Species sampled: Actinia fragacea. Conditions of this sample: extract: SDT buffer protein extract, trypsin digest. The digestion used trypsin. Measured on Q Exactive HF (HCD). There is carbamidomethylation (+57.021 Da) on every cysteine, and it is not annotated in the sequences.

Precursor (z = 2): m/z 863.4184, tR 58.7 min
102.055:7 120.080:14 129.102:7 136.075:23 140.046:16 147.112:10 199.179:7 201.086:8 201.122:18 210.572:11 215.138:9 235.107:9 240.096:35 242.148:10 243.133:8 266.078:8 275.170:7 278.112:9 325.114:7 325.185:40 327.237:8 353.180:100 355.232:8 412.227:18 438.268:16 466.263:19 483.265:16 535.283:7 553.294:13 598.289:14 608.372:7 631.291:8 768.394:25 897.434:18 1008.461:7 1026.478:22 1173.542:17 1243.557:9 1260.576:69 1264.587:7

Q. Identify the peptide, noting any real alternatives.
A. [Gln->pyro-Glu]-QQLISFEEGLDAHQK (0.90)

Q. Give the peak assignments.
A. 102.06 immonium E, 120.08 immonium F, 129.10 y1-H2O, 147.11 y1, 201.12 internal IS, 235.11 internal SF, 240.10 b2, 242.15 internal QL, 275.17 y2, 325.19 a3, 353.18 b3, 355.23 internal QLI, 412.23 y3, 438.27 a4, 466.26 b4, 483.27 y4, 535.28 b5-H2O, 553.29 b5, 598.29 y5, 768.39 y7, 897.43 y8, 1008.46 y9-H2O, 1026.48 y9, 1173.54 y10, 1243.56 y11-NH3, 1260.58 y11